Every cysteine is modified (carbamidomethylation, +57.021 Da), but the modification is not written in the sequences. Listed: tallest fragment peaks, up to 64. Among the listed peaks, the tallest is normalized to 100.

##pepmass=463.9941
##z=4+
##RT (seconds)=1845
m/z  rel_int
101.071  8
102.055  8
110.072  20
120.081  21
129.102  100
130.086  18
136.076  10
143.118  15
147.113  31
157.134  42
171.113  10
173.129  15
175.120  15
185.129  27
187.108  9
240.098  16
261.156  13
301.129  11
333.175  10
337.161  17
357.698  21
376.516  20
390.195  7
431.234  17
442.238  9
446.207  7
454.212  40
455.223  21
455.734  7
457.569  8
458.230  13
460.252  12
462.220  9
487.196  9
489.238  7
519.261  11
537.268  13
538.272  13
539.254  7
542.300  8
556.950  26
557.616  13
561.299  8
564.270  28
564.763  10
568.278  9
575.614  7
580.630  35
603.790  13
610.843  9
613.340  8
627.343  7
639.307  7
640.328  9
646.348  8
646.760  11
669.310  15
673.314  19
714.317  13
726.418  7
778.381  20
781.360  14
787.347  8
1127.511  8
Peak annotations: 102.06 immonium E; 110.07 immonium H; 129.10 y1-H2O+; 130.09 y1-NH3+; 136.08 immonium Y; 147.11 y1+; 157.13 a2+; 185.13 b2+; 333.18 y3+; 337.16 y6++; 376.52 y10+++; 455.22 internal PDKN; 458.23 y8++; 462.22 y4+; 519.26 y13+++; 556.95 y14+++; 564.27 y10++; 580.63 y15+++; 673.31 y6+; 778.38 y13++
Assignment: LALKYHPDKNPNEGEK
Estimated probability: 0.99
Formula: C82H129N23O26
Error: -0.3 ppm
Intensity explained: 49%
Source protein: DnaJ homolog subfamily A member 1 (DNAJA1, P31689)
Order not shown by the fragments: K4-H6, P7-D8, K9-N10, P11-N12, G14-E15

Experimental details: Organism(s): Homo sapiens. Sample details: material: cultured breast cancer cells. The digest was prepared with trypsin. Fragmentation used: HCD.